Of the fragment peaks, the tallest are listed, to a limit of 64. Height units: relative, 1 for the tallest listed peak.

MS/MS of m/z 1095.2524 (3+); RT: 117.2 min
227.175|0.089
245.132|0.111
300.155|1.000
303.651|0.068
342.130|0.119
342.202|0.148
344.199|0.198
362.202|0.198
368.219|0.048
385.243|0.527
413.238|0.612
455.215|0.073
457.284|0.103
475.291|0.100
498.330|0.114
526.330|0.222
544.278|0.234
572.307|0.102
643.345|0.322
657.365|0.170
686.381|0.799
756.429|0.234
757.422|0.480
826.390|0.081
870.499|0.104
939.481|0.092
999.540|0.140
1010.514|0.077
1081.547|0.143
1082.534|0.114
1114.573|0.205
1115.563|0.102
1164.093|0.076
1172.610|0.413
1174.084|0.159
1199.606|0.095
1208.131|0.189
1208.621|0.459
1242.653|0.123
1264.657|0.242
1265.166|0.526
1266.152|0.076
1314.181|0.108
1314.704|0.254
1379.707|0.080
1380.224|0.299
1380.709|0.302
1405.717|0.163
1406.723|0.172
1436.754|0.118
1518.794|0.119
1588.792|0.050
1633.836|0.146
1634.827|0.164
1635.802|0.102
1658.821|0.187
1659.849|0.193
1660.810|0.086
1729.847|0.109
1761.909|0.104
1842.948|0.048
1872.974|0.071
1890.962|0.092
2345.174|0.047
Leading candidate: LADIIMVLAPDEIQKDIYKDEIAPNLSAGK
Posterior probability: 99%
PTMs: none
Share of listed intensity explained: 70%
Protein: Ketol-acid reductoisomerase (NADP(+)) (ilvC, Q8DW43)
Stretches of unproven order: L1-D3, P10-Q14, P24-N25, S27-K30
Annotated peaks:
- internal II, 227.175
- internal IM, 245.132
- b3, 300.155
- internal PDE, 342.130
- internal DII, 342.202
- y4-18, 344.199
- y4, 362.202
- a4, 385.243
- b4, 413.238
- internal PDEI, 455.215
- y5-18, 457.284
- y5, 475.291
- a5, 498.330
- b5, 526.330
- y6-17, 572.307
- b6, 657.365
- y7, 686.381
- b7, 756.429
- y8, 757.422
- y9, 870.499
- y10, 999.540
- y11, 1114.573
- y20-17^2+, 1115.563
- y21-17^2+, 1164.093
- y21^2+, 1172.610
- y22-17^2+, 1199.606
- y22^2+, 1208.131
- y12, 1242.653
- y23^2+, 1264.657
- y23^2+ 13C, 1265.166
- y24^2+, 1314.181
- y25^2+, 1379.707
- y13, 1405.717
- y13 13C, 1406.723
- y14, 1518.794
- y15, 1633.836
- y15 13C, 1634.827
- y16, 1761.909
- y17-17, 1872.974

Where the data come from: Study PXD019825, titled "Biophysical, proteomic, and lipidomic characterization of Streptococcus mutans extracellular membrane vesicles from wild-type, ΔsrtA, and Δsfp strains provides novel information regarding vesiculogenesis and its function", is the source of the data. Sample origin: Streptococcus mutans serotype C. Streptococcus mutans wild type and deletion mutants of sortase A and the 4'-phosphopantetheinyl transferase Sfp were compared. These runs are the proteomes of cytoplasmic membrane preparations from each strain. The design tests how the gene deletions change the membrane proteome. The sample: material: cytoplasmic membrane; medium: Terleckyj defined medium; genotype: srtA deletion. The proteins underwent trypsin digestion. Spectra were acquired on Q Exactive HF.